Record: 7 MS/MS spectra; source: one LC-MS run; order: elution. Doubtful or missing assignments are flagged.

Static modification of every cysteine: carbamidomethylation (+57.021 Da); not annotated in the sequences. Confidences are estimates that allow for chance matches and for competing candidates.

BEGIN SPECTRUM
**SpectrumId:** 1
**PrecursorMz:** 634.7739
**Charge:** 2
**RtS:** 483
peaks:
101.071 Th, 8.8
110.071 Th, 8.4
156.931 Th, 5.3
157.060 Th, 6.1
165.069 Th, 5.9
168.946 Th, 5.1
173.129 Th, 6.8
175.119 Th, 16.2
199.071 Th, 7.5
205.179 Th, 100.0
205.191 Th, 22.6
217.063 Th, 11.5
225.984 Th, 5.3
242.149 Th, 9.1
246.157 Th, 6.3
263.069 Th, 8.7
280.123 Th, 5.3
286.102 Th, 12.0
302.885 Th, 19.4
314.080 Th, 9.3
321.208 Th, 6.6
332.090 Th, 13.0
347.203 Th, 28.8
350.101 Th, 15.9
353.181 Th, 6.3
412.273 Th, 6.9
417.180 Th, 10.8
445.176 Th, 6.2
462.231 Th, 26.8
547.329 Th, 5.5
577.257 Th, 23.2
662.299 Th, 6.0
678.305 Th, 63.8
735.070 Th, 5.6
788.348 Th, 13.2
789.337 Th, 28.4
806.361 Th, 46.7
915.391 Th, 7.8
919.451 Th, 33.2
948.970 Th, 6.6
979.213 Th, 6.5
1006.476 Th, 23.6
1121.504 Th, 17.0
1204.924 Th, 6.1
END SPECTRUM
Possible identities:
1. M(+15.99)N(+0.98)SLQTDDTAR, 99%
Backbone bonds with an ion: 10 of 10
Annotation:
  101.071 immonium Q
  175.119 y1
  199.071 b2-CH4SO
  242.149 int. LQ
  246.157 y2
  263.069 b2
  280.123 y5-H2O^2
  286.102 b3-CH4SO
  332.090 b3-H2O
  347.203 y3
  350.101 b3
  445.176 b4-H2O
  462.231 y4
  577.257 y5
  678.305 y6
  788.348 y7-H2O
  789.337 y7-NH3
  806.361 y7
  919.451 y8
  1006.476 y9
  1121.504 y10

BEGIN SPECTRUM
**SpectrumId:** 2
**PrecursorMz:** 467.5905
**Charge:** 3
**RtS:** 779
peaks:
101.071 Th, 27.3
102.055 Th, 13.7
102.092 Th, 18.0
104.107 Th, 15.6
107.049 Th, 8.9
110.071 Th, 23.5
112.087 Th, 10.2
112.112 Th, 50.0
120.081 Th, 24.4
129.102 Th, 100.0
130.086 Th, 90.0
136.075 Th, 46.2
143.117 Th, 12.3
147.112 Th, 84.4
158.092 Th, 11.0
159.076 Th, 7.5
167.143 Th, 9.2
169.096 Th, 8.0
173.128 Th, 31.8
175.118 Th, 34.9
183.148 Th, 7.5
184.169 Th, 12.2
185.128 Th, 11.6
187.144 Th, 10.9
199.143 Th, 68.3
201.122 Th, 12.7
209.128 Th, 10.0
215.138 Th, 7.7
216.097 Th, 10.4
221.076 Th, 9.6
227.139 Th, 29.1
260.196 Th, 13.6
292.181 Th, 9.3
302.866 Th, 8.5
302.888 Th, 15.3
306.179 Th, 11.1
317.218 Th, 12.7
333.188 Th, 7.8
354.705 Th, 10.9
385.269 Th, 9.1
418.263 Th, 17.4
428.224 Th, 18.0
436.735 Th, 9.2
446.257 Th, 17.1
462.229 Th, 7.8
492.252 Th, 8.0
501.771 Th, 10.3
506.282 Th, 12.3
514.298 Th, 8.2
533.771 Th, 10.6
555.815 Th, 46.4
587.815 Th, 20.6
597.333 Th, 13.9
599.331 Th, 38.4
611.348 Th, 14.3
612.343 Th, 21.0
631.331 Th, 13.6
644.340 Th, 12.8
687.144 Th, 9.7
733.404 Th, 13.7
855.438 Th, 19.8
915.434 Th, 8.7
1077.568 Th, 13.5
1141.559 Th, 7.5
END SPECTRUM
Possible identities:
1. (+26.02)-ISVREPM(+15.99)QTGIK, 80%
Annotation:
  101.071 immonium Q
  102.055 immonium E
  112.087 immonium R-NH3
  112.112 a1
  129.102 y1-H2O
  130.086 y1-NH3
  147.112 y1
  159.076 int. TG
  199.143 a2
  201.122 y4-NH3^2
  209.128 b2-H2O
  227.139 b2
  260.196 y2
  306.179 b5^2
  317.218 y3
  354.705 b6^2
  418.263 y4
  428.224 b7^2
  446.257 precursor-CH4SO^3
  492.252 b8^2
  533.771 b9-H2O^2
  555.815 y10-CH4SO^2
  587.815 y10^2
  599.331 y11-CH4SO^2
  611.348 b5
  631.331 y11^2
  855.438 b7
  1077.568 b10-CH4SO
  1141.559 b10

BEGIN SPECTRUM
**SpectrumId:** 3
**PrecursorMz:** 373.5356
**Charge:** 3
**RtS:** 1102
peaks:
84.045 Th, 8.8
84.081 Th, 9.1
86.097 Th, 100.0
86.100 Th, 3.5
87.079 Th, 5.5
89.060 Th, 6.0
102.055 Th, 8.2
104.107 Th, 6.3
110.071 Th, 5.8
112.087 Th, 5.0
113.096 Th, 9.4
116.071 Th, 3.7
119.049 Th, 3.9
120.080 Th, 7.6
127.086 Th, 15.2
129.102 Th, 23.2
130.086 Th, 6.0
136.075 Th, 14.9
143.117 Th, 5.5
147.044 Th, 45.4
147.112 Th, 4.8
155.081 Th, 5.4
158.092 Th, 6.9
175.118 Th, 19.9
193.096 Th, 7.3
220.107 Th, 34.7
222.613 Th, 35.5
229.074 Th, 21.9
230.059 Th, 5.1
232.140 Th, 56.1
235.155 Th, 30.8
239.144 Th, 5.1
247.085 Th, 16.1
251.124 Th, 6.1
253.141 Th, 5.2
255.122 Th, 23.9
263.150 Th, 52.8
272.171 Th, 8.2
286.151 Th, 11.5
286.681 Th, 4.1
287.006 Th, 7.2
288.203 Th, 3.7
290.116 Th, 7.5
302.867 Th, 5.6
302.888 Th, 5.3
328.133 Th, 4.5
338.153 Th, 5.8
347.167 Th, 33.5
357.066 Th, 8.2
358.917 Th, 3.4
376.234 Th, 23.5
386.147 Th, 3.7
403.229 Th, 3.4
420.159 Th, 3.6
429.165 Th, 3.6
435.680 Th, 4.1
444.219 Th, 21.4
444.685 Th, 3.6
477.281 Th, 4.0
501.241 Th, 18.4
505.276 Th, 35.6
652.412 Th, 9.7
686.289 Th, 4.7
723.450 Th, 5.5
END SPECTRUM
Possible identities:
1. (+26.02)-VHIEIGPDGR, 85%
Backbone bonds with an ion: 8 of 9
Annotation:
  84.045 immonium E-H2O
  86.097 immonium L/I
  102.055 immonium E
  110.071 immonium H
  112.087 immonium R-NH3
  127.086 int. GP-CO
  155.081 int. GP
  158.092 y1-NH3
  175.118 y1
  222.613 y4^2
  232.140 y2
  235.155 a2
  251.124 y5^2
  253.141 b4^2
  263.150 b2
  347.167 y3
  376.234 b3
  444.219 y4
  477.281 a4
  501.241 y5
  505.276 b4

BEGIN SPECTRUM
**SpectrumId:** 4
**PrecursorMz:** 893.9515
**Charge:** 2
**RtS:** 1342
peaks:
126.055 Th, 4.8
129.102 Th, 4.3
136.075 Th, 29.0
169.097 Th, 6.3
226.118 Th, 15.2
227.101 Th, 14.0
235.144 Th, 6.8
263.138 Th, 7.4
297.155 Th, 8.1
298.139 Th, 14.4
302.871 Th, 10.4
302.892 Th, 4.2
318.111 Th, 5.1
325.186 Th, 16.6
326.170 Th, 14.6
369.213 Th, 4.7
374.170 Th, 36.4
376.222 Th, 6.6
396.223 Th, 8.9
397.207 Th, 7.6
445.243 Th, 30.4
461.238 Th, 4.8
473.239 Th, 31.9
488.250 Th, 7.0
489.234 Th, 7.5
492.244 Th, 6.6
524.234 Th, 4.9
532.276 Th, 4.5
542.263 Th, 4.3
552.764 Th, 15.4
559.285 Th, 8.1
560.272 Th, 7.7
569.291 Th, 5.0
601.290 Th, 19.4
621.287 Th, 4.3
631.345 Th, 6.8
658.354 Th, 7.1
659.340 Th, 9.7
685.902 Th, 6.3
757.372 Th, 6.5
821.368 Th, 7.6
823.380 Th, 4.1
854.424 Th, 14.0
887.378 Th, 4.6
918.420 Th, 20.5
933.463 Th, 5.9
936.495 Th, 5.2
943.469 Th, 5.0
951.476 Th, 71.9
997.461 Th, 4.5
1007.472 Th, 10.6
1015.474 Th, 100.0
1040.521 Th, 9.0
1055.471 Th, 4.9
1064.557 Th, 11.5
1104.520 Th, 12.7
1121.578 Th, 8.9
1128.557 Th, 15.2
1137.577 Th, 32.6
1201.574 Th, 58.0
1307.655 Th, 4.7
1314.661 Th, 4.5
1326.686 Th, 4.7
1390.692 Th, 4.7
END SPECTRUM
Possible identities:
1. APQ(+0.98)VYVLPPPAEEM(+15.99)TK, 90%
2. APQVYVLPPPAEEM(+15.99)TK selected as M+1, 5%
Backbone bonds with an ion: 9 of 15
Annotation (top candidate):
  129.102 y1-H2O
  136.075 immonium Y
  169.097 b2
  298.139 b3
  326.170 int. PQ(+0.98)V
  369.213 a4
  376.222 int. YVL
  397.207 b4
  489.234 int. PQ(+0.98)VY
  492.244 int. PPPAE
  524.234 y4
  532.276 a5
  542.263 b5-H2O
  560.272 b5
  621.287 int. PPPAEE
  631.345 a6
  659.340 b6
  757.372 y7-CH4SO
  821.368 y7
  854.424 y8-CH4SO
  918.420 y8
  951.476 y9-CH4SO
  997.461 y9-H2O
  1015.474 y9
  1064.557 y10-CH4SO
  1128.557 y10
  1326.686 y12-CH4SO
  1390.692 y12

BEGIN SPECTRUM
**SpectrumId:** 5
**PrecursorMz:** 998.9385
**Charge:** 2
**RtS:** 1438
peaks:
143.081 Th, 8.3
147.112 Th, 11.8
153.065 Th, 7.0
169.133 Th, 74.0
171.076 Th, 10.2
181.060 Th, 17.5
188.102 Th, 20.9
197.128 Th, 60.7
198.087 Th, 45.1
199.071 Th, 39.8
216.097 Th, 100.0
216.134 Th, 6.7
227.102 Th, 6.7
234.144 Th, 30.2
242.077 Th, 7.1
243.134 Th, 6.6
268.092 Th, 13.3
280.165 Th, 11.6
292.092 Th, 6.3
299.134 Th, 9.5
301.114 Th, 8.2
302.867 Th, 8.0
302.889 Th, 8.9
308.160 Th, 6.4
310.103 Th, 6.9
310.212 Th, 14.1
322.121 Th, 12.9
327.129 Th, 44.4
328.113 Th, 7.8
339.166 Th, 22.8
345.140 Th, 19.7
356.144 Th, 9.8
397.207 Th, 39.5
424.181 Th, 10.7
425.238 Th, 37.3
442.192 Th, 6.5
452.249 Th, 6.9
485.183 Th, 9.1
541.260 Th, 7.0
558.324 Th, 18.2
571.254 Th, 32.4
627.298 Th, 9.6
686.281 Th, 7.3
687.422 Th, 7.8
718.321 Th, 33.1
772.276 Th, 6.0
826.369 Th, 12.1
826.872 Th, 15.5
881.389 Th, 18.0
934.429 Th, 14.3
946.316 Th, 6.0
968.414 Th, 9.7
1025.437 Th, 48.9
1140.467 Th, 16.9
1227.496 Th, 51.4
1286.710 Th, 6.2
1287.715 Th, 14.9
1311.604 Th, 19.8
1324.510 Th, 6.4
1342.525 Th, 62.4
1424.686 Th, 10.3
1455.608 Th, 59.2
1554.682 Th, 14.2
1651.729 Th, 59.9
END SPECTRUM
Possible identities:
1. NTQ(+0.98)PIM(+15.99)DTDGSYFIYSK, 75%
Annotation:
  147.112 y1
  188.102 a2
  198.087 b2-H2O
  199.071 b2-NH3
  216.097 b2
  216.134 y2-H2O
  234.144 y2
  327.129 b3-H2O
  328.113 b3-NH3
  345.140 b3
  397.207 y3
  424.181 b4-H2O
  442.192 b4
  826.872 y14^2

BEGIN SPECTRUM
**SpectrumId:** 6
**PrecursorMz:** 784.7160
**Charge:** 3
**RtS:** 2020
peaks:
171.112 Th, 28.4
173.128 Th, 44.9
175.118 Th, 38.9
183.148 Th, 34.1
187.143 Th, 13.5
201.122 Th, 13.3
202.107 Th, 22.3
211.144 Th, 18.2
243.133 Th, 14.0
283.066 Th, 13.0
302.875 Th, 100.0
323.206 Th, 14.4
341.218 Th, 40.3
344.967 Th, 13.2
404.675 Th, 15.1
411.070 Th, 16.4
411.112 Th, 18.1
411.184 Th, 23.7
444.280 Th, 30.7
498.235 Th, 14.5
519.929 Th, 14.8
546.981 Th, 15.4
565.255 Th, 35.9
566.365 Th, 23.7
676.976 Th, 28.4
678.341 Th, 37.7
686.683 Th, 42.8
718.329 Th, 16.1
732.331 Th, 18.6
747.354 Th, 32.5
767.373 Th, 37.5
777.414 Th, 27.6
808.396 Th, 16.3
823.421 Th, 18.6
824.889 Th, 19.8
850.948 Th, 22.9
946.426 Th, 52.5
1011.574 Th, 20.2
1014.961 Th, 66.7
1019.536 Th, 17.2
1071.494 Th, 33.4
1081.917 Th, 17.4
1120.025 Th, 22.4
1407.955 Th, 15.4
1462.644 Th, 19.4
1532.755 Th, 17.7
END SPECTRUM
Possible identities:
1. IPIHNEDITYDELVLMMQR and a sodium ion in place of a proton (+21.982 Da), position not fixed by the fragments, 90%
Protein's organism: Mus musculus
Annotation:
  175.118 y1
  183.148 a2
  211.144 b2
  565.255 y4
  676.976 y16^3
  678.341 y5
  767.373 y12^2
  777.414 y6
  824.889 y13^2
  946.426 y15^2
  1014.961 y16^2
  1019.536 y8
  1071.494 y17^2
  1120.025 y18^2
  1462.644 b12

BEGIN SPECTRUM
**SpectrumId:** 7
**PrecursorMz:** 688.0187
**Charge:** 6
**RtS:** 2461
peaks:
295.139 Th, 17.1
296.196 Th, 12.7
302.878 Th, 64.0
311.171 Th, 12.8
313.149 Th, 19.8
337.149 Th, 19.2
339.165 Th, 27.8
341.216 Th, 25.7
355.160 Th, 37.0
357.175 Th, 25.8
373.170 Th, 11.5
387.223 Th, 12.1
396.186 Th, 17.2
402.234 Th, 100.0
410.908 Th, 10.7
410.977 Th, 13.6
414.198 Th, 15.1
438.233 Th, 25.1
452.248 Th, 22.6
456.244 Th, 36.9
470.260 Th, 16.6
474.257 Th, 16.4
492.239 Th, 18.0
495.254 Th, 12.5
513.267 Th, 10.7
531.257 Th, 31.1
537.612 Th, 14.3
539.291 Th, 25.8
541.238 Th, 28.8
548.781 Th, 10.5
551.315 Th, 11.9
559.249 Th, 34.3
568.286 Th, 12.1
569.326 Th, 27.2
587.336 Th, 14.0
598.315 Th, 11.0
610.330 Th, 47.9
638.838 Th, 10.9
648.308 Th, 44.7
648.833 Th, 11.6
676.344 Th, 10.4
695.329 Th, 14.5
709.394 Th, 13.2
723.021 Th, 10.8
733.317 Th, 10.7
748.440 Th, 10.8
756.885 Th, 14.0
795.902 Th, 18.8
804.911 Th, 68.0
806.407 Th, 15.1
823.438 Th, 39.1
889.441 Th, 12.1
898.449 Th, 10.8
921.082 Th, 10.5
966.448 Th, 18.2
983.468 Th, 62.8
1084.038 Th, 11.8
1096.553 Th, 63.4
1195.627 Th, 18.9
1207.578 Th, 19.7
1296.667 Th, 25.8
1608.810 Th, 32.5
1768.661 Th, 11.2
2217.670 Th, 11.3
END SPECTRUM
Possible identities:
1. TVSSVLQSGFYSLSSLVTVPSSTWPSQTVICNVAHPASK selected as M+1, 85%
2. TVSSVLQ(+0.98)SGFYSLSSLVTVPSSTWPSQTVICNVAHPASK, 5%
Backbone bonds with an ion: 13 of 38
Annotation (top candidate):
  295.139 int. PSQ-H2O
  313.149 int. PSQ
  341.216 int. VLQ
  357.175 b4-H2O
  373.170 int. PSST
  387.223 int. SSVL
  402.234 y4
  414.198 int. PSQT
  456.244 b5-H2O
  474.257 b5
  492.239 y9^2
  513.267 int. PSQTV
  539.291 y5
  548.781 y10^2
  559.249 int. PSSTW
  569.326 b6-H2O
  587.336 b6
  598.315 y11^2
  610.330 y6
  648.833 y12^2
  709.394 y7
  723.021 y20^3
  795.902 y15-H2O^2
  804.911 y15^2
  806.407 y8-NH3
  823.438 y8
  966.448 y9-NH3
  983.468 y9
  1084.038 y20^2
  1096.553 y10
  1195.627 y11
  1296.667 y12
  1608.810 y15

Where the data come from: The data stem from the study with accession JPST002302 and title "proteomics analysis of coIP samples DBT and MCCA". The sample was prepared from Mus musculus. Conditions of this sample: genotype: wild type; treatment: IgG control pull-down. Proteins were subjected to digestion with trypsin. Tandem mass spectra were obtained on Q Exactive by means of HCD fragmentation.